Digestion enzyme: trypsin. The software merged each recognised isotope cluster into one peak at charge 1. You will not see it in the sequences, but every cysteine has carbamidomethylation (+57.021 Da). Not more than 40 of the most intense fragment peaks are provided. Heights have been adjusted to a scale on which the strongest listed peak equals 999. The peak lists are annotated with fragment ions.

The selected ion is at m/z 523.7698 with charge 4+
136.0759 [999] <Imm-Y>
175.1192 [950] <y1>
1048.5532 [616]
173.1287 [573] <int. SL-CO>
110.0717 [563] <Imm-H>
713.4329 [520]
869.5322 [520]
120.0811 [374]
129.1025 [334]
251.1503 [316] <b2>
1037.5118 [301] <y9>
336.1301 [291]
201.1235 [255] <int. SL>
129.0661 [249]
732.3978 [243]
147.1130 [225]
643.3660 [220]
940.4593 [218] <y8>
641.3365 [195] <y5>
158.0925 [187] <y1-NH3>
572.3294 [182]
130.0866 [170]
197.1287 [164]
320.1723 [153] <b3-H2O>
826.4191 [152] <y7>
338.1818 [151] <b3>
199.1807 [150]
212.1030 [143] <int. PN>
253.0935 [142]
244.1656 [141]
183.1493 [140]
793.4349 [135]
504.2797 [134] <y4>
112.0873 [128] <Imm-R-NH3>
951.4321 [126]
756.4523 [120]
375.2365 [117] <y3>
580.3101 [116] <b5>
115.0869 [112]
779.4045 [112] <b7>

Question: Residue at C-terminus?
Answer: Arginine [R].

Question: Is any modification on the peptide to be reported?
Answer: None to report.

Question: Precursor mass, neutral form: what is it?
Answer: 2091.050 Da. Working: subtract the proton mass 1.00728 from the m/z, then multiply by 4.

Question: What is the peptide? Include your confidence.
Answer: LHSLEAQIYPNNAHELSR
P(correct): 99%
Not ruled out: n/a

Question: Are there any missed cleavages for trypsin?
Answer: The peptide contains none.